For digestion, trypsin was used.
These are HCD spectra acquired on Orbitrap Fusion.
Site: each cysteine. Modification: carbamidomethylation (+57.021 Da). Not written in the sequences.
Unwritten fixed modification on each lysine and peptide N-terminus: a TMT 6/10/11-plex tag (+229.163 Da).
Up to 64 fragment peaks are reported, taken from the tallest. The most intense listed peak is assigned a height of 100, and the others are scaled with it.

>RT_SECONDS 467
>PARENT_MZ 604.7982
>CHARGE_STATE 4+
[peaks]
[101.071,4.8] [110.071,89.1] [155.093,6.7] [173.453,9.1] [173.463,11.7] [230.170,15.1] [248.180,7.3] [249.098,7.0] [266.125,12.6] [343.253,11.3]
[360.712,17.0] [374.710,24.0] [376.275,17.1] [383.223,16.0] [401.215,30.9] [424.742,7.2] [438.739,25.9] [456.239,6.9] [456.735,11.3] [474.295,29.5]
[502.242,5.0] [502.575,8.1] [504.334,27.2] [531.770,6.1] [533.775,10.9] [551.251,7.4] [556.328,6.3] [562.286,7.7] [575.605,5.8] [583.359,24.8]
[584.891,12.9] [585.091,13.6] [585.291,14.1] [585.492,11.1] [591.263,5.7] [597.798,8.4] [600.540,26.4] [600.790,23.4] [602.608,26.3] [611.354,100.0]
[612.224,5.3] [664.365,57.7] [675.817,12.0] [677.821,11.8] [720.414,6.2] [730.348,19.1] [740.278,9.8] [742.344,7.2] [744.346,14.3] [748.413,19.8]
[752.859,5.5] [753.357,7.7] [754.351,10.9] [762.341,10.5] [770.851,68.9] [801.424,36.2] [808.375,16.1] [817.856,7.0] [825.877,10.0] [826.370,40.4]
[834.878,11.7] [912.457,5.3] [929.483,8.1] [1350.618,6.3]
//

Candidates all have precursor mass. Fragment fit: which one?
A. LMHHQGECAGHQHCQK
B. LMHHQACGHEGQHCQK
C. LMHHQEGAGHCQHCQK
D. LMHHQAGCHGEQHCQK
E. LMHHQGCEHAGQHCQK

A - LMHHQGECAGHQHCQK. The matched b and y ions number 25 for A, 17 for B, 19 for C, 17 for D and 19 for E.

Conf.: 99%
Interpreted peaks:
b3 611.354
imm H 110.071
y11 2+ 770.851
y3 664.365
y12-NH3 2+ 826.370
y4 801.424
y4 2+ 401.215
b2 474.295
y2 504.334
precursor-NH3 4+ 600.540
y13 3+ 602.608
b5 2+ 438.739
a3 583.359
b4 2+ 374.710
precursor-NH3 4+ isotope 600.790
b4 748.413
y1 376.275
b12 2+ 808.375
whole tag 230.170
b11 2+ 744.346
internal HQ 266.125
b10 2+ 675.817
y9 2+ 677.821
y12 2+ 834.878
y5-NH3 2+ 456.735
b1 343.253
y6 2+ 533.775
y11-NH3 2+ 762.341
y12-H2O 2+ 825.877
y8 2+ 597.798
y5 929.483
y7 2+ 562.286
y10 2+ 742.344
b10 1350.618
a4 720.414
b7 2+ 531.770
y5-NH3 912.457
imm Q 101.071